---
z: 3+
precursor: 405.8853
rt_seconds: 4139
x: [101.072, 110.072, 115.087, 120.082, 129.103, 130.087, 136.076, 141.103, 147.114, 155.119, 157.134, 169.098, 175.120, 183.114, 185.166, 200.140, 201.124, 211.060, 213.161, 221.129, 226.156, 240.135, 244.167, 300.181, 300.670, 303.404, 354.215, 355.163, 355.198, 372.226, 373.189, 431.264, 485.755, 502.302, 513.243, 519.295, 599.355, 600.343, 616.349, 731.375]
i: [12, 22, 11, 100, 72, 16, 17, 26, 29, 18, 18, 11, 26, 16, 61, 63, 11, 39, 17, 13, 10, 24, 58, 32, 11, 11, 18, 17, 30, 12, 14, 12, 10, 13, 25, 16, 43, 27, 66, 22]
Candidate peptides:
  NIEKDPFQPK [very high]
PTMs: none; Molecular formula: C55H86N14O17; Backbone bonds with an ion: 6 of 9; Neutral mass: 1214.634 Da
Peak annotations:
mz,ion
147.114,y1
244.167,y2
372.226,y3
519.295,y4
616.349,y5
731.375,y6
129.103,y1-H2O
130.087,y1-NH3
226.156,y2-H2O
354.215,y3-H2O
355.198,y3-NH3
485.755,y8-H2O(2+)
200.140,a2
373.189,int. PFQ
101.072,imm Q
120.082,imm F

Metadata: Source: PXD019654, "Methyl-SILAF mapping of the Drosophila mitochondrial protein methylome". The sample originates from Drosophila melanogaster. Proteolysis: trypsin. Ions fragmented via HCD.